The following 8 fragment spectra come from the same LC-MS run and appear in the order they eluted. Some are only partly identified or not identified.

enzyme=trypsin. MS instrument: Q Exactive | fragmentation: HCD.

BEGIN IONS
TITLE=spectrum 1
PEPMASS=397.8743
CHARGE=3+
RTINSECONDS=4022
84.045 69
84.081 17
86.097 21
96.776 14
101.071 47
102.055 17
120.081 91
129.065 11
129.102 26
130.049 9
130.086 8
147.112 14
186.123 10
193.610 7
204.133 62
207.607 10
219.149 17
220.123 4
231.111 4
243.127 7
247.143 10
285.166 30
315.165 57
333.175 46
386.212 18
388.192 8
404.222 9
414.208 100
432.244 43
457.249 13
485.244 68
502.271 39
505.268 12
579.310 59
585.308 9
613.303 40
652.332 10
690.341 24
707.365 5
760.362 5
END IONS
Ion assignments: 84.045 is immonium E-H2O | 84.081 is immonium K-NH3 | 101.071 is immonium Q | 102.055 is immonium E | 120.081 is immonium F | 129.102 is y1-H2O | 130.086 is y1-NH3 | 147.112 is y1 | 186.123 is y2-H2O | 204.133 is y2 | 219.149 is internal-FV-CO | 247.143 is internal-FV | 285.166 is b2 | 315.165 is y3-H2O | 333.175 is y3 | 432.244 is y4 | 579.310 is y5 | 585.308 is a5 | 613.303 is b5 | 690.341 is y6-H2O
Interpretation: RQQAEFVEGK, almost certain, 99%
Chemical formula: C51H82N16O17
Share of listed intensity explained: 65%
Order not shown by the fragments: R1-Q2, Q3-E5

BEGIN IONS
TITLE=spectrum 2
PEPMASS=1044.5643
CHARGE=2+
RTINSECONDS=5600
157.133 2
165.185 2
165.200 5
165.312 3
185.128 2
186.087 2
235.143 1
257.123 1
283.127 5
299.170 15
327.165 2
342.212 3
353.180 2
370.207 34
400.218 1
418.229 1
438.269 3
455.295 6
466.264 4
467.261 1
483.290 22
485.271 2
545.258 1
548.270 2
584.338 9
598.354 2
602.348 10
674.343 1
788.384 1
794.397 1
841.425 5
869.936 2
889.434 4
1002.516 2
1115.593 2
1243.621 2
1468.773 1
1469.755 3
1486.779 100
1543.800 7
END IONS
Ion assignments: 438.269 is b5-CH4SO | 674.343 is y6 | 788.384 is y7 | 889.434 is y8 | 1002.516 is y9 | 1115.593 is y10
Interpretation: AVAIM[+15.9949]KAAAGALITNTNSQPK isolated at M+2, more likely than not, 75%

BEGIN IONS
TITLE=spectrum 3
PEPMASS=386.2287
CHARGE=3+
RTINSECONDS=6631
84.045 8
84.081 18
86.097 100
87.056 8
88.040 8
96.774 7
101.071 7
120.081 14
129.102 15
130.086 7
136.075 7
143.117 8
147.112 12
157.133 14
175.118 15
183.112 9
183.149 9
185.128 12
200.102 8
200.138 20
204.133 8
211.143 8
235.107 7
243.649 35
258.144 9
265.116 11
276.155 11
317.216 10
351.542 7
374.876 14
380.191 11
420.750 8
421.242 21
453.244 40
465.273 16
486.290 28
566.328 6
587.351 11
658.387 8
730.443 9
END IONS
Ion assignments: 84.045 is immonium Q-NH3 | 84.081 is immonium K-NH3 | 86.097 is immonium L/I | 87.056 is a1 | 88.040 is immonium D | 101.071 is immonium Q | 129.102 is y1-H2O | 130.086 is y1-NH3 | 147.112 is y1 | 200.138 is a2 | 204.133 is y2 | 317.216 is y3 | 420.750 is y7-H2O(2+) | 421.242 is y7-NH3(2+) | 465.273 is y8(2+) | 730.443 is y6
Interpretation: NLAQIK[+57.0215]DLGK, about even, 60% / NLAQIKD[+57.0215]LGK, less likely, 10%
Localization is not certain.

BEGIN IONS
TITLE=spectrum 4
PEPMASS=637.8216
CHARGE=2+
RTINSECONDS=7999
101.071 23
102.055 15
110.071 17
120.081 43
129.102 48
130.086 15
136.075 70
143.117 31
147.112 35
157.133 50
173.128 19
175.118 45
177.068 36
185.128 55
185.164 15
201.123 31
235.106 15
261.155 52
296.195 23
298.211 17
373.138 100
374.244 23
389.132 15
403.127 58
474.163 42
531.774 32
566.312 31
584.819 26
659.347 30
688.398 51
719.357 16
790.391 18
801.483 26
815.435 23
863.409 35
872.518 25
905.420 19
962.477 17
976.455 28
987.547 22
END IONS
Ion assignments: 101.071 is immonium Q | 129.102 is y1-H2O | 130.086 is y1-NH3 | 147.112 is y1 | 261.155 is y2 | 374.244 is y3 | 403.127 is b3 | 474.163 is b4 | 688.398 is y6 | 801.483 is y7 | 872.518 is y8 | 987.547 is y9
Interpretation: [+27.9949]-MQDAITNVINK, highly likely, 90%
Chemical formula: C53H91N15O19S
Share of listed intensity explained: 33%
Order not shown by the fragments: M1-Q2, T6-V8

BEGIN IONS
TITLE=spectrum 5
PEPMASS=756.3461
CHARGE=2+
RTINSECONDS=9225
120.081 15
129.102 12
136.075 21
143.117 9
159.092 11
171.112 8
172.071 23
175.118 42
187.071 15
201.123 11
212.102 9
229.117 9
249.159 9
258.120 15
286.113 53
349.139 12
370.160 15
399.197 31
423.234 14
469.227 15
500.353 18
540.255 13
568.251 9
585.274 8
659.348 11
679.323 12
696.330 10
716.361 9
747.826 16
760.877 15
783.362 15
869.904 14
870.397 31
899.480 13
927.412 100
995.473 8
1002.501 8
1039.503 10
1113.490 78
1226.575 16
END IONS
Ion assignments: 120.081 is immonium F | 175.118 is y1 | 187.071 is b2 | 995.473 is y9
Interpretation: DAADAATEAGFTVDR isolated at M+2, about even, 40%

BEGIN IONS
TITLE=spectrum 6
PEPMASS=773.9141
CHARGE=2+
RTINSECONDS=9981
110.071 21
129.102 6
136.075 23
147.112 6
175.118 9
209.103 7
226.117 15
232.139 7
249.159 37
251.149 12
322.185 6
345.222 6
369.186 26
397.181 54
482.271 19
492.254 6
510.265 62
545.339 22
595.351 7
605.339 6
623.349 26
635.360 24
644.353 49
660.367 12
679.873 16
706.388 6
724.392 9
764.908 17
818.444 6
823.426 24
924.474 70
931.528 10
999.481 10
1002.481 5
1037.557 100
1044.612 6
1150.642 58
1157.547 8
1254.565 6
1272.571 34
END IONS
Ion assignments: 110.071 is immonium H | 129.102 is y1-H2O | 136.075 is immonium Y | 147.112 is y1 | 209.103 is internal-AH | 397.181 is b4 | 482.271 is a5 | 492.254 is b5-H2O | 510.265 is b5 | 545.339 is y5 | 605.339 is b6-H2O | 623.349 is b6 | 644.353 is y11(2+) | 660.367 is y6 | 679.873 is y12(2+) | 706.388 is b7-H2O | 724.392 is b7 | 764.908 is parent-H2O(2+) | 823.426 is y7 | 924.474 is y8 | 1002.481 is b9 | 1037.557 is y9 | 1150.642 is y10
Interpretation: TSAHLLTYDS[+27.9949]ILGK, more likely than not, 75%

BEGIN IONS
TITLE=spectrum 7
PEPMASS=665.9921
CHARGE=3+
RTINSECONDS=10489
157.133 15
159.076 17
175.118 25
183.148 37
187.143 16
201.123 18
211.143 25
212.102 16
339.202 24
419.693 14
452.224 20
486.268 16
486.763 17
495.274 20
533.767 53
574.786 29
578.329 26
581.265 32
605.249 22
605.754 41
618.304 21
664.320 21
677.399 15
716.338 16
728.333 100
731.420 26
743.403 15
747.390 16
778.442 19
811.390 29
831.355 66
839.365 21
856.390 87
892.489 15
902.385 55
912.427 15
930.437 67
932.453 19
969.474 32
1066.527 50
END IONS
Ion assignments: 175.118 is y1 | 183.148 is internal-PL-CO | 211.143 is internal-PL | 339.202 is internal-PLQ | 419.693 is y6-H2O(2+) | 452.224 is y3 | 486.268 is internal-PLQF | 533.767 is y8(2+) | 574.786 is y9-NH3(2+) | 581.265 is y4 | 716.338 is b6 | 728.333 is y5 | 839.365 is y6-NH3 | 856.390 is y6 | 912.427 is b8-H2O | 930.437 is b8 | 969.474 is y7 | 1066.527 is y8
Interpretation: SKED[+14.0157]ELDVPLQFENYR, about even, 45% / SKE[+14.0157]DELDVPLQFENYR, less likely, 15% / SKEDE[+14.0157]LDVPLQFENYR, less likely, 15% / SK[+14.0157]EDELDVPLQFENYR, less likely, 5%
Localization is not certain.

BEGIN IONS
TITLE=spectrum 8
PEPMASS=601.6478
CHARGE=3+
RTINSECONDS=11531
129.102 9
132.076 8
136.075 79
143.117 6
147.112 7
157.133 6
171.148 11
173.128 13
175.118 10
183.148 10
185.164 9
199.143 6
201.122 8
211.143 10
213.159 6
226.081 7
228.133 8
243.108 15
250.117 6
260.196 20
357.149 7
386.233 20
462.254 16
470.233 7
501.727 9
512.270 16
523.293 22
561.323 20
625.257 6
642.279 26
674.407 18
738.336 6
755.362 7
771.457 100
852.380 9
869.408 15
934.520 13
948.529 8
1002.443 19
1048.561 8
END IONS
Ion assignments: no ion series assigned
Interpretation: not identified